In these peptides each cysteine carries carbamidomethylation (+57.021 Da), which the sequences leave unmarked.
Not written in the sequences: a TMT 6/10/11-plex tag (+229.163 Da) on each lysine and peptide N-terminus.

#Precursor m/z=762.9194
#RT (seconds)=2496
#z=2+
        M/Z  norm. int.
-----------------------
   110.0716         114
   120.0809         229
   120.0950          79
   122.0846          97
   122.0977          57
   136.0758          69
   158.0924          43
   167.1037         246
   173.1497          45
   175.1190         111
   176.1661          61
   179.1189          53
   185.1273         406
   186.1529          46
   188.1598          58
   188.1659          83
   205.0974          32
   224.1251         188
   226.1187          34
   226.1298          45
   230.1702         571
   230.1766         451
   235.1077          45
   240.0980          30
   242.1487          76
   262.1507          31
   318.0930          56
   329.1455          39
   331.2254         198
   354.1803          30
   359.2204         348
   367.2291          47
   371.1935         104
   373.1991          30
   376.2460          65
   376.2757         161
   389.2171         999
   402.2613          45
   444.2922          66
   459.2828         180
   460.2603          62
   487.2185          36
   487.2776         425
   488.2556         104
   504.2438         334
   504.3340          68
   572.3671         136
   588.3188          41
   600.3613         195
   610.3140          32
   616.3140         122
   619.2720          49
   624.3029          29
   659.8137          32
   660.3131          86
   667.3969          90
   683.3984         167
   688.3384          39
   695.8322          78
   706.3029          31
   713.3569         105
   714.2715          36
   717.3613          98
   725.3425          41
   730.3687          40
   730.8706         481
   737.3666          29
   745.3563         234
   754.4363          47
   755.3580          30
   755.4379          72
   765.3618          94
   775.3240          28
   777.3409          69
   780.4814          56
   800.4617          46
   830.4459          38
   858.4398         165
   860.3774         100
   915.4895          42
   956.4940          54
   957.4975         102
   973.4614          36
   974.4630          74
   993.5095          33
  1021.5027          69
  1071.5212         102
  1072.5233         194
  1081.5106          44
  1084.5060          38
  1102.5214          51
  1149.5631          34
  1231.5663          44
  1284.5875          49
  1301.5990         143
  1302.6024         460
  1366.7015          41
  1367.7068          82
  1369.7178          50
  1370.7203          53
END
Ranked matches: {"EEQELYQK": "strong"}
PTMs: only the fixed ones
Intensity explained: 18%
Bond coverage: 6 of 7
Source protein: Unconventional myosin-VI (MYO6, Q9UM54)
Observed mass: 1523.824 Da
Residues whose order the peaks leave open: E1-E2
Fragment ions: 230.1702 [intact tag]; 745.3563 [b4]; 858.4398 [b5]; 376.2757 [y1]; 616.3140 [b3]; 488.2556 [b2]; 717.3613 [a4]; 667.3969 [y3]; 136.0758 [Y immonium]; 1021.5027 [b6]; 504.3340 [y2]; 460.2603 [a2]; 780.4814 [y4]; 588.3188 [a3]; 830.4459 [a5]; 1149.5631 [b7]; 993.5095 [a6]

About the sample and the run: Material from Homo sapiens was analysed. Conditions of this sample: run type: fraction series; material: cells; fraction: 2. The proteins had been digested by trypsin. Acquisition details: instrument Q Exactive HF, fragmentation HCD.